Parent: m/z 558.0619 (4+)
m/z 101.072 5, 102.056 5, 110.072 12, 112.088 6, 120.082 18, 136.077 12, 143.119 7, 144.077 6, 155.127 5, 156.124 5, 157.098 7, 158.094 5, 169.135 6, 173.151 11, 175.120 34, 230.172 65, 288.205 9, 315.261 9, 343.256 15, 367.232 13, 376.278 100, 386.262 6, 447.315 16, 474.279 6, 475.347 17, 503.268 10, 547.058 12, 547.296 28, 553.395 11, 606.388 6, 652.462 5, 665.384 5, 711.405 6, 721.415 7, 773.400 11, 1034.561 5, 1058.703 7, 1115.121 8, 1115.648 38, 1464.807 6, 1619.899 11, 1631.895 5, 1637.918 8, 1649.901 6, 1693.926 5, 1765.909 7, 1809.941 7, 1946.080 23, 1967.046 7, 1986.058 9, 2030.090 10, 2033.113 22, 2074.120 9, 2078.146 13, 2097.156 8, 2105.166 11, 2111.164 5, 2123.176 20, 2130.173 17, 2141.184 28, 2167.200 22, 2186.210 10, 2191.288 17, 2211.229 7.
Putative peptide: [+229.1629]-TTDVTGSIELPK[+229.1629]DK[+229.1629] + a calcium ion in place of two protons (+37.947 Da) (site open) (0.25); else none of these (0.75)
Observed mass: 2228.218 Da
Identified fragments: y1 at 376.278, y5 at 1058.703, b3 at 547.296, y2-NH3 at 474.279, y9-H2O at 1464.807, prec^2 at 1115.121, whole tag at 230.172

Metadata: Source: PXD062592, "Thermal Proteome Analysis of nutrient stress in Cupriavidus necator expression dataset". Biological source: Cupriavidus necator H16. Conditions of this sample: strain: H16; material: cells. Peptides were generated by digestion with trypsin. Acquired on Q Exactive. Note that fragments of known charge are reported as if singly charged.